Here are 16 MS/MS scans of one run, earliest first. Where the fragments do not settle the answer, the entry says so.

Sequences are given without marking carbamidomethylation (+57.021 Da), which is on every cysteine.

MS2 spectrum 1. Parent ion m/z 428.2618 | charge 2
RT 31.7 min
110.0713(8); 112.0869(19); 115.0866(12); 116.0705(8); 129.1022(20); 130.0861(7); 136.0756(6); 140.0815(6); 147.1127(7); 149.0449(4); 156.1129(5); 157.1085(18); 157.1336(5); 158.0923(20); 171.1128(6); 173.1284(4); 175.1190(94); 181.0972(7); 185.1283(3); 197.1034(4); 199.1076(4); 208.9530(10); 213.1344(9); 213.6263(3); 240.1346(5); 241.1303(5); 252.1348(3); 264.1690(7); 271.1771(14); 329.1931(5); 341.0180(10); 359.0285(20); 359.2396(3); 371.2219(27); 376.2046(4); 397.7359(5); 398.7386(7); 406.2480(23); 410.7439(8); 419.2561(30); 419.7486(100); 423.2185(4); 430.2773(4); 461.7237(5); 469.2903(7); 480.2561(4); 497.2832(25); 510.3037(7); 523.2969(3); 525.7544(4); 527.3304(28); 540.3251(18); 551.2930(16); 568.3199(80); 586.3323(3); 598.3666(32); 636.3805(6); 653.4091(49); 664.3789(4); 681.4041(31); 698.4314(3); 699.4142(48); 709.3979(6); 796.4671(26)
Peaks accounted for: 419.7486 = p-NH3 2+; 175.1190 = y1; 568.3199 = b6; 653.4091 = a7; 699.4142 = y7; 598.3666 = y6; 681.4041 = b7; 419.2561 = p-H2O 2+; 527.3304 = y5; 497.2832 = b5; 158.0923 = y1-NH3; 112.0869 = imm(R-NH3); 540.3251 = a6; 157.1085 = y1-H2O; 551.2930 = b6-NH3; 271.1771 = y2-NH3; 510.3037 = y5-NH3; 264.1690 = y5 2+; 469.2903 = a5; 329.1931 = b3; 241.1303 = b2-NH3; 157.1336 = int. AI-CO; 240.1346 = int. APA; 664.3789 = b7-NH3; 480.2561 = b5-NH3; 430.2773 = y4; 185.1283 = int. AI; 213.6263 = b4 2+; 359.2396 = y3
Peptide: RTAPAAIR
ID confidence: confident

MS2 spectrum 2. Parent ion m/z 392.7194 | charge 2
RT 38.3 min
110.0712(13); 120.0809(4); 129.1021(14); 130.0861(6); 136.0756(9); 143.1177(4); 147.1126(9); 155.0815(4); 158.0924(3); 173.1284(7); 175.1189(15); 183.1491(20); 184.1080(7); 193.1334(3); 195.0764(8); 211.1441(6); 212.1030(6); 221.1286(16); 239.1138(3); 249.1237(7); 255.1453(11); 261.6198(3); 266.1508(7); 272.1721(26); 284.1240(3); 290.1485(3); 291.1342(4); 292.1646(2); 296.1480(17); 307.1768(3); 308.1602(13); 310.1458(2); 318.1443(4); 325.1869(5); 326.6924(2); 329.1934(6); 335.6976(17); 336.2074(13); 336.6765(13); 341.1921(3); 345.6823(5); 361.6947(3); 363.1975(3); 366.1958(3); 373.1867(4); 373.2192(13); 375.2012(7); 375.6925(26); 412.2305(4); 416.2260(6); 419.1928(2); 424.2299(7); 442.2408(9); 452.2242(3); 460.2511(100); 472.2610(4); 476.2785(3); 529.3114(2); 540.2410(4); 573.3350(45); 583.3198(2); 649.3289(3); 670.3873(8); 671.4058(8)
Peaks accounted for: 460.2511 = y4; 573.3350 = y5; 183.1491 = int. PL-CO; 335.6976 = y6 2+; 175.1189 = y1; 308.1602 = b3-NH3; 442.2408 = y4-H2O; 670.3873 = y6; 195.0764 = b2-NH3; 184.1080 = a2; 211.1441 = int. PL; 212.1030 = b2; 325.1869 = b3; 307.1768 = b3-H2O; 158.0924 = y1-NH3; 326.6924 = y6-H2O 2+
Peptide: NPLDAVR
ID confidence: doubtful

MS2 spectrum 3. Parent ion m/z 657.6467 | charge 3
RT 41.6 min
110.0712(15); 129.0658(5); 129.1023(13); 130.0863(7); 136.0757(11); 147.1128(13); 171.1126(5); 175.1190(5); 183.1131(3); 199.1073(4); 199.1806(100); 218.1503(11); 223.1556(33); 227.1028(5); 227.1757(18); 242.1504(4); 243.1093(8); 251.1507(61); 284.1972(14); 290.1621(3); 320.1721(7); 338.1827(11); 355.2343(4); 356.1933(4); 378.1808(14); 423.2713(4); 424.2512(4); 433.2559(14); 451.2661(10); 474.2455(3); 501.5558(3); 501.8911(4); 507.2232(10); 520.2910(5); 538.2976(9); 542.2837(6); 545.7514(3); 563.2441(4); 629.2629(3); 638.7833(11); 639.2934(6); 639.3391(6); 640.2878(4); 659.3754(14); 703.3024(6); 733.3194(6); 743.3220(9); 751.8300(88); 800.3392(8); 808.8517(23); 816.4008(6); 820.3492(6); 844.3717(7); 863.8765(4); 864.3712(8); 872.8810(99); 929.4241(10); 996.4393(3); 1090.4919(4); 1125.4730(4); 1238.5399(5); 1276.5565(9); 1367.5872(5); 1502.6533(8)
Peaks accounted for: 199.1806 = a2; 872.8810 = y16 2+; 751.8300 = y13 2+; 808.8517 = y14 2+; 227.1757 = b2; 378.1808 = y3; 284.1972 = b3; 147.1128 = y1; 129.1023 = y1-H2O; 638.7833 = y11 2+; 218.1503 = y2; 929.4241 = y17 2+; 507.2232 = y4; 451.2661 = b5-H2O; 1276.5565 = y11; 743.3220 = y13-NH3 2+; 864.3712 = y16-NH3 2+; 1502.6533 = y13; 243.1093 = int. GAN; 800.3392 = y14-NH3 2+; 844.3717 = y15 2+; 130.0863 = y1-NH3; 733.3194 = y6; 703.3024 = y12 2+; 820.3492 = y7; 129.0658 = int. GA; 227.1028 = int. PE; 171.1126 = int. IG; 199.1073 = int. PE-CO; 1090.4919 = y9; 242.1504 = int. IGA; 356.1933 = int. IGAN; 863.8765 = y16-H2O 2+; 355.2343 = b4; 545.7514 = y9 2+
Peptide: LIGANPEGENRSPEECAK
ID confidence: confident

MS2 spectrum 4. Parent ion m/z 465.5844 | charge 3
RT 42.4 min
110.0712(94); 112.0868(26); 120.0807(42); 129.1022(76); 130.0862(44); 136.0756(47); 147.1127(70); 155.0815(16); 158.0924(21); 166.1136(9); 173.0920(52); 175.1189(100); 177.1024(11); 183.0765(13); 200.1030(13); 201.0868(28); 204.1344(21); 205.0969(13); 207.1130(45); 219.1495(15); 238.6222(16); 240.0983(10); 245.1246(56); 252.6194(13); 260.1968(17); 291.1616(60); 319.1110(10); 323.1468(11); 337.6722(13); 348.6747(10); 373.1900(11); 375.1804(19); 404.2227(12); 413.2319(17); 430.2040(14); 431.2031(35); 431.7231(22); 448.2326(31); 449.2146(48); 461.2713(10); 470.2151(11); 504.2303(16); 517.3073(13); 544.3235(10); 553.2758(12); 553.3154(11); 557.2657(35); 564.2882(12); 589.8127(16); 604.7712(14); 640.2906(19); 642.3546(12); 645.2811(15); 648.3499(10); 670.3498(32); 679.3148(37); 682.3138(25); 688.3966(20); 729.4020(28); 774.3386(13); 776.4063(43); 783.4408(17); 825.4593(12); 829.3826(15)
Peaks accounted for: 110.0712 = imm(H); 129.1022 = y1-H2O; 147.1127 = y1; 130.0862 = y1-NH3; 204.1344 = y2; 688.3966 = y8; 413.2319 = y9 2+; 589.8127 = y12-NH3 2+; 200.1030 = b2; 183.0765 = b2-NH3; 825.4593 = y9; 404.2227 = y9-H2O 2+; 461.2713 = y5
Peptide: AQQEIHGAVSGLGK
ID confidence: fairly confident

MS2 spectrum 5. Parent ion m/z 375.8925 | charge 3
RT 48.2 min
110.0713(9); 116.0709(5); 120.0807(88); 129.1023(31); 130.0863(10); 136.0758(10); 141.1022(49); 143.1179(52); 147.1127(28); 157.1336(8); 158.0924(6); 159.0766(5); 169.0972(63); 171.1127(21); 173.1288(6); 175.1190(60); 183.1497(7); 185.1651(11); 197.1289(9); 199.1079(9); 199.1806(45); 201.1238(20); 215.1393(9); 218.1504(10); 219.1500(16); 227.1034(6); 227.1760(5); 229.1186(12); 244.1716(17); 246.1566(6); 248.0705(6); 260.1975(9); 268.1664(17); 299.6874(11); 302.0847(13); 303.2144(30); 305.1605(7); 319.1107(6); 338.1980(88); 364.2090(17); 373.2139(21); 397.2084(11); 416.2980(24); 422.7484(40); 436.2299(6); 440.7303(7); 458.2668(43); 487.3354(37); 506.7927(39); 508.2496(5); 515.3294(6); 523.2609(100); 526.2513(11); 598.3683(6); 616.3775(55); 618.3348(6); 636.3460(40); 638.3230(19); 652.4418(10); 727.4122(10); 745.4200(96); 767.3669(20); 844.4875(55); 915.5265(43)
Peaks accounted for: 616.3775 = y5; 487.3354 = y4; 129.1023 = y1-H2O; 303.2144 = y2; 147.1127 = y1; 416.2980 = y3; 244.1716 = y4 2+; 299.6874 = y5-H2O 2+; 130.0863 = y1-NH3; 157.1336 = a2; 598.3683 = y5-H2O
Peptide: ALEVPEAIRK
ID confidence: fairly confident

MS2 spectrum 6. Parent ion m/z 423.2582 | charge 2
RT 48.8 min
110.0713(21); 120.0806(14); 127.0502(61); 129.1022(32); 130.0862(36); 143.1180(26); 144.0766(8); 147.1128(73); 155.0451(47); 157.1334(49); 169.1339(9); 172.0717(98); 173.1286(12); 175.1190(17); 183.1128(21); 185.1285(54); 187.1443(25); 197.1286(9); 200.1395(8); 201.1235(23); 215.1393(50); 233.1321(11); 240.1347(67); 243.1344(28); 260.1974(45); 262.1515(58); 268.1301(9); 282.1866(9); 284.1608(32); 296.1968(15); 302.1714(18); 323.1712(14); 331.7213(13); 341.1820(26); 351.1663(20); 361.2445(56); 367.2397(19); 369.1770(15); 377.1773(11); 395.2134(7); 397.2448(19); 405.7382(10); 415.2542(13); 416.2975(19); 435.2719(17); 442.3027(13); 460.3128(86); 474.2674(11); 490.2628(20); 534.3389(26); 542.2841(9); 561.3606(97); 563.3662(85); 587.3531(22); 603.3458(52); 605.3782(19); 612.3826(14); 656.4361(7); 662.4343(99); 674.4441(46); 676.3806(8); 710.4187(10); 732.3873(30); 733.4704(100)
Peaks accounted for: 172.0717 = b2; 561.3606 = y5; 460.3128 = y4; 147.1128 = y1; 361.2445 = y3; 155.0451 = b2-NH3; 674.4441 = y6; 260.1974 = y2; 130.0862 = y1-NH3; 284.1608 = int. TVT-H2O; 129.1022 = y1-H2O; 302.1714 = int. TVT; 369.1770 = b4-NH3; 442.3027 = y4-H2O; 415.2542 = int. LTVT; 268.1301 = b3-NH3; 144.0766 = a2; 656.4361 = y6-H2O
Peptide: GNLTVTIK
ID confidence: confident

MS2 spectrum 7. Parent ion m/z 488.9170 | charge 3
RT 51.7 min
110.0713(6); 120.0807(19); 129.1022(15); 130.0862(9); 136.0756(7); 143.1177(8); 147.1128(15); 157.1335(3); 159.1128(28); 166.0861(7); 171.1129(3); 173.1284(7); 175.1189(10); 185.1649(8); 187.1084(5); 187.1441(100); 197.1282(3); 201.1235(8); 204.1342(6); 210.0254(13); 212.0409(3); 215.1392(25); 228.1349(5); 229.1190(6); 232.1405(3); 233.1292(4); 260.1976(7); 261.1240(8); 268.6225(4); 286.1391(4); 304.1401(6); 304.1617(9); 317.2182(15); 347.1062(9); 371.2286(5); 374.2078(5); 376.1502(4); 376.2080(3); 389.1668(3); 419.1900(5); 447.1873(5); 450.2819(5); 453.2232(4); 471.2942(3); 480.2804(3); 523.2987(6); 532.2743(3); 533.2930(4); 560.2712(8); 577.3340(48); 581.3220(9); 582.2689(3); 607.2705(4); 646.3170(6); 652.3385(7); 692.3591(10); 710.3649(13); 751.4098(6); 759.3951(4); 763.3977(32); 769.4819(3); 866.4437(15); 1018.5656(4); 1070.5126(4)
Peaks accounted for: 120.0807 = imm(F); 175.1189 = y1; 304.1617 = y2; 110.0713 = imm(H); 646.3170 = y5; 304.1401 = b6 2+; 419.1900 = y3; 607.2705 = b6; 268.6225 = b5 2+; 759.3951 = y6; 532.2743 = y4; 389.1668 = b4
Peptide: GHGHFAVLNLDER
ID confidence: fairly confident

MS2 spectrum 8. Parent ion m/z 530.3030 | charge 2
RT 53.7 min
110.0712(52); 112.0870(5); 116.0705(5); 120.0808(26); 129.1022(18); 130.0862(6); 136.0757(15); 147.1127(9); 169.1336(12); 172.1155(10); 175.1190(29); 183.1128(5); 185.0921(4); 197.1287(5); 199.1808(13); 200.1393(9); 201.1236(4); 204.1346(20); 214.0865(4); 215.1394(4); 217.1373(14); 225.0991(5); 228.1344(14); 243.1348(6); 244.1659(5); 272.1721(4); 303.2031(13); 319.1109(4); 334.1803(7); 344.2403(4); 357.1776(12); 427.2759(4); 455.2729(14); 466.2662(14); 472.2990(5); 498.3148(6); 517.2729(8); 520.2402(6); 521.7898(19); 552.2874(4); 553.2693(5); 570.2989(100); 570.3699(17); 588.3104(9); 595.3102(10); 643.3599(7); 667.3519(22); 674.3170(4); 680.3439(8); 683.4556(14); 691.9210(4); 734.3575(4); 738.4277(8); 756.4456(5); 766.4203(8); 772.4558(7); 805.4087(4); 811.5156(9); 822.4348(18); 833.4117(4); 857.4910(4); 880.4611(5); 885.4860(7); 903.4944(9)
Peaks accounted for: 175.1190 = y1; 521.7898 = p-NH3 2+; 903.4944 = y7; 738.4277 = b6-H2O; 885.4860 = b7; 643.3599 = b5; 772.4558 = y6; 756.4456 = b6; 112.0870 = imm(R-NH3); 857.4910 = a7
Peptide: RMLEILER
ID confidence: fairly confident

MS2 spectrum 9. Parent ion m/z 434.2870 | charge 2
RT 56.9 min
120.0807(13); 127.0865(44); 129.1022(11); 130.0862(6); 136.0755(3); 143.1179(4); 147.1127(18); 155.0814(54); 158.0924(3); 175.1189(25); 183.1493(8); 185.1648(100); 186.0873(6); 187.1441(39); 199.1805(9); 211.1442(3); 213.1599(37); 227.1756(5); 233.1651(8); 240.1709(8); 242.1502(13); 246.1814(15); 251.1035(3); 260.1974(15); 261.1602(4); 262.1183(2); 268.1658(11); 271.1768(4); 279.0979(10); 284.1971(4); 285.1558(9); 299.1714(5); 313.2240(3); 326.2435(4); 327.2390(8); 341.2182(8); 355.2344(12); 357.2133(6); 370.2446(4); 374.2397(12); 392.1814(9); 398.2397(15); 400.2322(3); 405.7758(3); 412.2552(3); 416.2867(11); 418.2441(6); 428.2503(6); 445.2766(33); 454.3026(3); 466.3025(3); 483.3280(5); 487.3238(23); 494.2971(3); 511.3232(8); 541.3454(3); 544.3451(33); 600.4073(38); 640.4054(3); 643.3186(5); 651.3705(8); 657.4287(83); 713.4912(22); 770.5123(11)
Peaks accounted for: 155.0814 = b2; 127.0865 = a2; 600.4073 = y6; 487.3238 = y5; 713.4912 = y7; 147.1127 = y1; 246.1814 = y2; 242.1502 = int. IAG; 355.2344 = int. IIAG; 129.1022 = y1-H2O; 416.2867 = y4; 268.1658 = b3; 240.1709 = a3; 341.2182 = int. AGIV; 130.0862 = y1-NH3; 405.7758 = y8 2+
Peptide: GPIIAGIVK
ID confidence: confident

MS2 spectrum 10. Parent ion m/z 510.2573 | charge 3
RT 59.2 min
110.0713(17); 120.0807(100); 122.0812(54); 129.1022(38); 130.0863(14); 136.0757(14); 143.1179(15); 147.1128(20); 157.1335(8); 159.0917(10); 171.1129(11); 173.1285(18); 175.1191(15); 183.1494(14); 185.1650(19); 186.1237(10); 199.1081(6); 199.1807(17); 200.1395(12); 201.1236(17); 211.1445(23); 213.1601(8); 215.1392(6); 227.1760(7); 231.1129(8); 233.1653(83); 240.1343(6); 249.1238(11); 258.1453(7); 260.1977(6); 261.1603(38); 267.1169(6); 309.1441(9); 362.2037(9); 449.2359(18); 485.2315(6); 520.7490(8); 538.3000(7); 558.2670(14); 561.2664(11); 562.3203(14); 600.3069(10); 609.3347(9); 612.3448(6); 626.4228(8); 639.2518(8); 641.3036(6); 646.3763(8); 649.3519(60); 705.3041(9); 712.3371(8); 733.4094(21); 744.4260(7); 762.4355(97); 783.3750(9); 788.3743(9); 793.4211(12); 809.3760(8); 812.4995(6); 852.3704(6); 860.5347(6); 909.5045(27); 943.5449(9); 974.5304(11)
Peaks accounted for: 120.0807 = imm(F); 129.1022 = y1-H2O; 147.1128 = y1; 110.0713 = imm(H); 130.0863 = y1-NH3; 249.1238 = a2; 159.0917 = imm(W); 783.3750 = y8; 712.3371 = y7; 520.7490 = y10 2+; 485.2315 = y9 2+
Peptide: EFVLAWAHQAGGDK
ID confidence: fairly confident

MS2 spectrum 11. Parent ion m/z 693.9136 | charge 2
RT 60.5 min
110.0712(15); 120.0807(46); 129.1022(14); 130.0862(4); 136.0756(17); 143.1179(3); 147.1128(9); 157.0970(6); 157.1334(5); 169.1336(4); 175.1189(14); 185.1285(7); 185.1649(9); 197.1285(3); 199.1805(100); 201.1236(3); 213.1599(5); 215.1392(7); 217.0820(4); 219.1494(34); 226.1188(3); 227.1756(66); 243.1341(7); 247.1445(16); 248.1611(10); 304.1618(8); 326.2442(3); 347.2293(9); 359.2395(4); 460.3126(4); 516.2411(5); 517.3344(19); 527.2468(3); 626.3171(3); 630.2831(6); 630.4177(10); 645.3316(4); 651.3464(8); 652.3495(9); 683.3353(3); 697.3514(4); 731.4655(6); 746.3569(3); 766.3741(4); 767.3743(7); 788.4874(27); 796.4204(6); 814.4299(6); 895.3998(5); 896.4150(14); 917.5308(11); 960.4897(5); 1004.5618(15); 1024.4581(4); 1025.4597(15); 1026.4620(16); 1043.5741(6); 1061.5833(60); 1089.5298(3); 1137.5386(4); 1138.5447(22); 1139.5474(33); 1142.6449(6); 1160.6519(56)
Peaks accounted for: 199.1805 = a2; 227.1756 = b2; 1061.5833 = y11; 1160.6519 = y12; 788.4874 = y8; 517.3344 = y5; 1004.5618 = y10; 129.1022 = y1-H2O; 917.5308 = y9; 630.4177 = y6; 248.1611 = y2; 185.1649 = int. IV-CO; 147.1128 = y1; 347.2293 = y3; 215.1392 = int. TL; 1043.5741 = y11-H2O; 731.4655 = y7; 157.0970 = int. VG; 1142.6449 = y12-H2O; 213.1599 = int. IV; 460.3126 = y4; 130.0862 = y1-NH3; 217.0820 = int. SE; 326.2442 = b3; 197.1285 = int. TL-H2O; 201.1236 = int. VT
Peptide: IIVGSEGTLGLVTK
ID confidence: confident

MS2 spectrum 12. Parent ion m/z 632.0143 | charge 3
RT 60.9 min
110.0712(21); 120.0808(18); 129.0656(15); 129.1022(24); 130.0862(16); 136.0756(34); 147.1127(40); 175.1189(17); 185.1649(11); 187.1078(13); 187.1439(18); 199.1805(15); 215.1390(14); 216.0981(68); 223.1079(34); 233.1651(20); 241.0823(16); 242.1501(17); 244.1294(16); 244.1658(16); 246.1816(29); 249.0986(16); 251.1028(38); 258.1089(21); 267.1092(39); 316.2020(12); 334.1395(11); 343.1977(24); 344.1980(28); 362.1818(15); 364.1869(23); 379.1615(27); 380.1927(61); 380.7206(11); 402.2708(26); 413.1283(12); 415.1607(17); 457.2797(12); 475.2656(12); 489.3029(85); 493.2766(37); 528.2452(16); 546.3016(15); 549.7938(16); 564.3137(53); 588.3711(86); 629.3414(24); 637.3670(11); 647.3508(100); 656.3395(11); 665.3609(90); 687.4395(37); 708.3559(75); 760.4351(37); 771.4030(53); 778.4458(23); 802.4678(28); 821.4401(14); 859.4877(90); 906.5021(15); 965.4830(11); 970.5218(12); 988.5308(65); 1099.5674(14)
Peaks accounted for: 647.3508 = b6-H2O; 665.3609 = b6; 859.4877 = y9; 588.3711 = y6; 489.3029 = y5; 988.5308 = y10; 380.1927 = b3; 564.3137 = b5; 147.1127 = y1; 267.1092 = b2; 493.2766 = b4; 687.4395 = y7; 760.4351 = b7-H2O; 246.1816 = y2; 802.4678 = y8; 402.2708 = y4; 129.1022 = y1-H2O; 343.1977 = int. TLQ; 778.4458 = b7; 110.0712 = imm(H); 258.1089 = int. QE; 187.1439 = int. TL-CO; 242.1501 = int. LQ; 244.1294 = int. VSG; 549.7938 = y11-H2O 2+; 130.0862 = y1-NH3; 249.0986 = b2-H2O; 362.1818 = b3-H2O; 906.5021 = b8; 546.3016 = b5-H2O; 215.1390 = int. TL; 1099.5674 = y11-NH3; 187.1078 = int. VS; 475.2656 = b4-H2O; 970.5218 = y10-H2O; 637.3670 = a6; 380.7206 = b7-H2O 2+
Peptide: EHLLATLQEGDVVSGVVK
ID confidence: confident

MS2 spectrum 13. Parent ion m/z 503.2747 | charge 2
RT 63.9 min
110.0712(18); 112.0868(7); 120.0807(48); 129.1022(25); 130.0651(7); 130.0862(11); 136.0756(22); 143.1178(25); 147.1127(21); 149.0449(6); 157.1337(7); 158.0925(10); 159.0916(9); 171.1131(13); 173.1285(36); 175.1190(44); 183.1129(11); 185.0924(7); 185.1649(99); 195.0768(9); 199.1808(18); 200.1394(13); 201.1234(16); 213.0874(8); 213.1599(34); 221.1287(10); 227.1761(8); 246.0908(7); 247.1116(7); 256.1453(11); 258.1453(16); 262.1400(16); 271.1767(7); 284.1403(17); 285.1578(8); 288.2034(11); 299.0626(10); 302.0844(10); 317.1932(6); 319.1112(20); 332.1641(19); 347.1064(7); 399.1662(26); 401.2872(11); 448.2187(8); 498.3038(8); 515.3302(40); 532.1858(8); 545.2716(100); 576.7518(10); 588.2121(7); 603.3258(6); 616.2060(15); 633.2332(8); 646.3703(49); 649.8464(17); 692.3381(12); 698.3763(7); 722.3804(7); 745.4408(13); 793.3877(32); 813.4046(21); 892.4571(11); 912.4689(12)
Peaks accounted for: 545.2716 = y4; 185.1649 = a2; 120.0807 = imm(F); 213.1599 = b2; 793.3877 = y6; 399.1662 = int. PWD; 129.1022 = y1-H2O; 147.1127 = y1; 262.1400 = y2; 692.3381 = y5; 892.4571 = y7; 130.0862 = y1-NH3; 159.0916 = imm(W); 448.2187 = y3
Peptide: IVTFPWDK
ID confidence: confident

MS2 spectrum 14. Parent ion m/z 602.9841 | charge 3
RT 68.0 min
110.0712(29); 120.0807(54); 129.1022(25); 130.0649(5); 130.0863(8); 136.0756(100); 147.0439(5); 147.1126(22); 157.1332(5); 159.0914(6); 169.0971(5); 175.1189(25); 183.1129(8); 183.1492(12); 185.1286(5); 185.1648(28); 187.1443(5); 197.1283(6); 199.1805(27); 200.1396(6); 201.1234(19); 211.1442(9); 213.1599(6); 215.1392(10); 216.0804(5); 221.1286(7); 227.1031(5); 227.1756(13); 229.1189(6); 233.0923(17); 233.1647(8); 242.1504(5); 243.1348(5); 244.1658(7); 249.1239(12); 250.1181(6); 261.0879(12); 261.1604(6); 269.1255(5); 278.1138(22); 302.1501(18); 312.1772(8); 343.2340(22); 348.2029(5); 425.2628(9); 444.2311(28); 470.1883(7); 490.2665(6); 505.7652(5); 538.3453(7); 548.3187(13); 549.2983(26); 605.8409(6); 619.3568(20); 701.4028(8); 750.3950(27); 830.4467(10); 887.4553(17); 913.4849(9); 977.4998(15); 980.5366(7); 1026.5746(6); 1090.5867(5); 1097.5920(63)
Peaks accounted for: 136.0756 = imm(Y); 1097.5920 = y9; 120.0807 = imm(F); 110.0712 = imm(H); 444.2311 = y7 2+; 750.3950 = y6; 549.2983 = y9 2+; 175.1189 = y1; 278.1138 = b2; 619.3568 = y5; 887.4553 = y7; 548.3187 = y4; 261.0879 = b2-NH3; 183.1492 = int. IP-CO; 249.1239 = int. TF; 211.1442 = int. IP; 233.1647 = int. FI-CO; 221.1286 = int. TF-CO; 605.8409 = y10 2+; 261.1604 = int. FI; 250.1181 = a2; 348.2029 = int. PLH; 169.0971 = int. AP
Peptide: YNATFIPLHMAPYLR
ID confidence: confident

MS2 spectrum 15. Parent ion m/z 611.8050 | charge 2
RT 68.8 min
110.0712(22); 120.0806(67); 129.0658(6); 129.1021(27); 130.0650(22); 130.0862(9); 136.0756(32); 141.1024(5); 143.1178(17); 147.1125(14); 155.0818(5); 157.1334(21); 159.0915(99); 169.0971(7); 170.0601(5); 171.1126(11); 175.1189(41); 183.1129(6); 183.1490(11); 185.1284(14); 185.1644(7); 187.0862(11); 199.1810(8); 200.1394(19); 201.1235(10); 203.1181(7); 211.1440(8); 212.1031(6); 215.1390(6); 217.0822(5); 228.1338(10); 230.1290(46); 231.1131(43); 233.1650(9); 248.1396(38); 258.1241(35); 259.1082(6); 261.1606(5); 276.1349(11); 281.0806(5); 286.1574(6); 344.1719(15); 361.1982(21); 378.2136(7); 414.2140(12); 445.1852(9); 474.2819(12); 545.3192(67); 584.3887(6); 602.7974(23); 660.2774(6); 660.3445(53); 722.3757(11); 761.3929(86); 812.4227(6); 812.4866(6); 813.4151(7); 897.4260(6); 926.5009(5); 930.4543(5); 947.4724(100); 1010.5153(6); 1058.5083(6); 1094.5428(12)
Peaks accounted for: 947.4724 = y7; 159.0915 = imm(W); 761.3929 = y6; 120.0806 = imm(F); 545.3192 = y4; 660.3445 = y5; 175.1189 = y1; 248.1396 = a2; 258.1241 = b2-H2O; 602.7974 = p-H2O 2+; 157.1334 = int. AI-CO; 361.1982 = y2; 344.1719 = y2-NH3; 185.1284 = int. AI; 474.2819 = y3; 1094.5428 = y8; 276.1349 = b2; 445.1852 = b3-NH3; 660.2774 = b5-H2O; 259.1082 = b2-NH3; 217.0822 = int. TD; 930.4543 = y7-NH3
Peptide: QFWTDAIWR
ID confidence: confident

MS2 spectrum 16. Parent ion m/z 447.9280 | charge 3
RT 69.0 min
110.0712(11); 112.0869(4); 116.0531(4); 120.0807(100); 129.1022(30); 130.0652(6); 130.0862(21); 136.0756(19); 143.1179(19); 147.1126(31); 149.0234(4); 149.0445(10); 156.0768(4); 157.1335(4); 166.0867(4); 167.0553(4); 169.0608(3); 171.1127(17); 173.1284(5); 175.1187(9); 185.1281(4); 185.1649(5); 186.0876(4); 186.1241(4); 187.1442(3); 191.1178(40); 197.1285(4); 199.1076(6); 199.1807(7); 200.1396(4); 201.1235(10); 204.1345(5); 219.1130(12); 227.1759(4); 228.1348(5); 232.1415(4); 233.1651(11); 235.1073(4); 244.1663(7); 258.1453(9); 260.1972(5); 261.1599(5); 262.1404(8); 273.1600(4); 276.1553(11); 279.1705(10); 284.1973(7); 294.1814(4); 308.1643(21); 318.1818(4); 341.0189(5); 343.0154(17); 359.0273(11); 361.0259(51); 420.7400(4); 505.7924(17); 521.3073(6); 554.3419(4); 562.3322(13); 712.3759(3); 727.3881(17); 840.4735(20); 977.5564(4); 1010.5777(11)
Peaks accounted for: 120.0807 = imm(F); 191.1178 = a2; 147.1126 = y1; 129.1022 = y1-H2O; 130.0862 = y1-NH3; 840.4735 = y6; 136.0756 = imm(Y); 143.1179 = int. LG-CO; 505.7924 = y8 2+; 727.3881 = y5; 171.1127 = int. LG; 562.3322 = y9 2+; 219.1130 = b2; 1010.5777 = y8; 233.1651 = int. FL-CO; 199.1807 = int. LL-CO; 284.1973 = int. LGL; 261.1599 = int. FL; 228.1348 = int. LN; 294.1814 = y2; 318.1818 = int. FLG; 227.1759 = int. LL; 200.1396 = int. LN-CO; 112.0869 = imm(R-NH3); 420.7400 = y6 2+
Peptide: AFLGLLNRYFK
ID confidence: confident

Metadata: For digestion, trypsin was used. The fragmentation method was HCD, and the measurements were made on Orbitrap Exploris 480.